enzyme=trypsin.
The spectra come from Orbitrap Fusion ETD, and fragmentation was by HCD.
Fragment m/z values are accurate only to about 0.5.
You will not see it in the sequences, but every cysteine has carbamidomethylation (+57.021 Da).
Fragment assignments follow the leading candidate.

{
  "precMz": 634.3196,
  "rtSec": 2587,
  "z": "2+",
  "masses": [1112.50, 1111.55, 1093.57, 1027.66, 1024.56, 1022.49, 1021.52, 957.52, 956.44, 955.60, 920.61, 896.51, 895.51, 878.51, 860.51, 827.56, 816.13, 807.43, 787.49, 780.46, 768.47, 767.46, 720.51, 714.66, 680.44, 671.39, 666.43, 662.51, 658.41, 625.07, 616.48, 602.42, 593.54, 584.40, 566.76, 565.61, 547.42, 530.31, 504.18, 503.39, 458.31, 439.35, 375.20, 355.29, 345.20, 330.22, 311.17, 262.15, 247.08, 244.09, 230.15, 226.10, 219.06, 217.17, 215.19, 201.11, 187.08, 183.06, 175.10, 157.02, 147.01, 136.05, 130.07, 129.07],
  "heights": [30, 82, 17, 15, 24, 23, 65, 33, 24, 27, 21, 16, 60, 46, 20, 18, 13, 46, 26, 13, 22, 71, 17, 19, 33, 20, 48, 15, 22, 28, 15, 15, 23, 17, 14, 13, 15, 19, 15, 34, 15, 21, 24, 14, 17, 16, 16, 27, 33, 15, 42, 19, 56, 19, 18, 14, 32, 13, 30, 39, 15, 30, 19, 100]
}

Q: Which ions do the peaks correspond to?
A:
ion	m/z
a1	129.07
y9	1111.55
y6	767.46
y7	895.51
y5	666.43
y7-17	878.51
b1	157.02
y4	503.39
y1	175.10
imm. Y	136.05
y9 M+1	1112.50
y2	262.15
y8	1024.56
y3	375.20
y6 M+1	768.47
b2-18	226.10
b9	1093.57
b5-18	584.40
a3	345.20
y7 M+1	896.51
b5	602.42
b2	244.09
b3-18	355.29

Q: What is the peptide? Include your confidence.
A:
  [+43.0058]-ISEQTYQLSR [fairly high]

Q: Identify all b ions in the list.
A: b1, b2, b5 and b9.

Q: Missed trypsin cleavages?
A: Zero missed sites.

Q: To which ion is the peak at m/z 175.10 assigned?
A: Identity of m/z 175.10: y1 - the last residue (R), charge 1+.